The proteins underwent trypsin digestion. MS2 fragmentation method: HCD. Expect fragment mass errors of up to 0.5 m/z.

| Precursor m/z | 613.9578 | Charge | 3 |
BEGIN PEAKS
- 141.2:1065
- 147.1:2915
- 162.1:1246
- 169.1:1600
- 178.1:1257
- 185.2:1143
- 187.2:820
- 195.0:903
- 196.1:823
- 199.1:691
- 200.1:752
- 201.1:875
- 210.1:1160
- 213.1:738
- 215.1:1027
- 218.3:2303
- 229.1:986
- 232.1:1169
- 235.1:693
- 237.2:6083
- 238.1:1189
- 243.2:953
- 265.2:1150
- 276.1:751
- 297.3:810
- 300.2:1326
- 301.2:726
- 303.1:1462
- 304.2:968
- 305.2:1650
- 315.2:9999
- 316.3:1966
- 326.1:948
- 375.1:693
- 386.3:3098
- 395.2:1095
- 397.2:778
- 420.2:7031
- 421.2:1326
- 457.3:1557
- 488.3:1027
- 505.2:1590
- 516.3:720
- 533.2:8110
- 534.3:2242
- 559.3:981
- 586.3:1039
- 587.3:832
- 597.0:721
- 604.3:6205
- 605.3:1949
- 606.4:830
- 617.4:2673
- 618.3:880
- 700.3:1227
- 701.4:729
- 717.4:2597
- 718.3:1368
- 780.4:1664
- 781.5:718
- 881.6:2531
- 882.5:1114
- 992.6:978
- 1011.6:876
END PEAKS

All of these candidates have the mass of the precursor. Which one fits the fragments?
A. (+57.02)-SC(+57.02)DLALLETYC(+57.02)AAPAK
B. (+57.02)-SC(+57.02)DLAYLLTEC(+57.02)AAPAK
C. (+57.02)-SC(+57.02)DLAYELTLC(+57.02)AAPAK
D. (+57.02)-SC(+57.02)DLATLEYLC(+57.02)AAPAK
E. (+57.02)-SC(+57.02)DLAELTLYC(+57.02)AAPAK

Final answer: A, (+57.02)-SC(+57.02)DLALLETYC(+57.02)AAPAK.

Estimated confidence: 0.90
Matched peaks: {"315.2": "y3", "533.2": "b4", "420.2": "b3", "604.3": "b5", "386.3": "y4", "147.1": "y1", "617.4": "y6", "717.4": "b6", "881.6": "y8", "218.3": "y2", "534.3": "b4 M+1", "605.3": "b5 M+1", "780.4": "y7", "305.2": "b2", "505.2": "a4", "457.3": "y5", "718.3": "b6 M+1", "421.2": "b3 M+1", "882.5": "y8 M+1", "586.3": "b5-H2O", "618.3": "y6 M+1", "297.3": "y3-H2O", "781.5": "y7 M+1"}